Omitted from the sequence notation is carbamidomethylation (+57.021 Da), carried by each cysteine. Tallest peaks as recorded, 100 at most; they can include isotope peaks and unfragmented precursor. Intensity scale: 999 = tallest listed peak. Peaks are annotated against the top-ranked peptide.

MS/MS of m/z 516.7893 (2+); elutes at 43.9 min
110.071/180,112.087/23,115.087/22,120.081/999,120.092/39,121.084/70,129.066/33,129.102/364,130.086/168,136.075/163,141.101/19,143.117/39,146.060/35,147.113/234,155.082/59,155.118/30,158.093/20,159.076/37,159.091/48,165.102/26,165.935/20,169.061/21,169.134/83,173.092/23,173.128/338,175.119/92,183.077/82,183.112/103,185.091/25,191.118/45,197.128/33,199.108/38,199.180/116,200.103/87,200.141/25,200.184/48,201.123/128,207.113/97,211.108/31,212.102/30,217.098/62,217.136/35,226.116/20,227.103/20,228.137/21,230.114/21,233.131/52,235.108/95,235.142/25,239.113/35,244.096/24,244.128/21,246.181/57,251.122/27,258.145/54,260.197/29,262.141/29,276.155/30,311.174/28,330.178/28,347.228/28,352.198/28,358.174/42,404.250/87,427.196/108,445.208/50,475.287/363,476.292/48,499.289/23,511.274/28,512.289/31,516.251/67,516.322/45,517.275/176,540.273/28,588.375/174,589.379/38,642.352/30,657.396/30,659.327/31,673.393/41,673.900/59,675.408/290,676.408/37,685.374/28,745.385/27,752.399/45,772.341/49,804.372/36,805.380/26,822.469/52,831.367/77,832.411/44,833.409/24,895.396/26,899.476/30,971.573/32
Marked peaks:
120.081	immonium F
121.084	immonium F isotope
129.066	internal AG
129.102	y1-H2O
130.086	y1-NH3
147.113	y1
159.076	internal GT
173.128	internal SI-CO
183.112	a2
201.123	internal SI
207.113	internal FS-CO
211.108	b2
212.102	internal AGT-H2O
217.098	internal FS-H2O
230.114	internal AGT
235.108	internal FS
246.181	y2
258.145	internal GTV
330.178	a3
347.228	y3
358.174	b3
404.250	y4
427.196	b4-H2O
445.208	b4
475.287	y5
476.292	y5 isotope
588.375	y6
589.379	y6 isotope
657.396	y7-H2O
675.408	y7
676.408	y7 isotope
822.469	y8
Sequence: [Glu->pyro-Glu]-EVFSIAGTVK (75%)

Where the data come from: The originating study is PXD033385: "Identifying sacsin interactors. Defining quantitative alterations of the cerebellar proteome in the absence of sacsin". Species in the dataset: Homo sapiens and Mus musculus. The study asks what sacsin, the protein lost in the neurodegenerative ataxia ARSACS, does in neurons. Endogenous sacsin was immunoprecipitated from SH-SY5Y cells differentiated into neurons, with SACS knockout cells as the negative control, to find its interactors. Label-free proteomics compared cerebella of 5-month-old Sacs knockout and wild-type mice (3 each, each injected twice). Sample conditions: strain: C57BL/6; material: cerebellum; genotype: wild type; extract: whole tissue lysate (8 M urea); method: Orbitrap Exploris 480. Enzyme: trypsin. How were the ions fragmented? By HCD.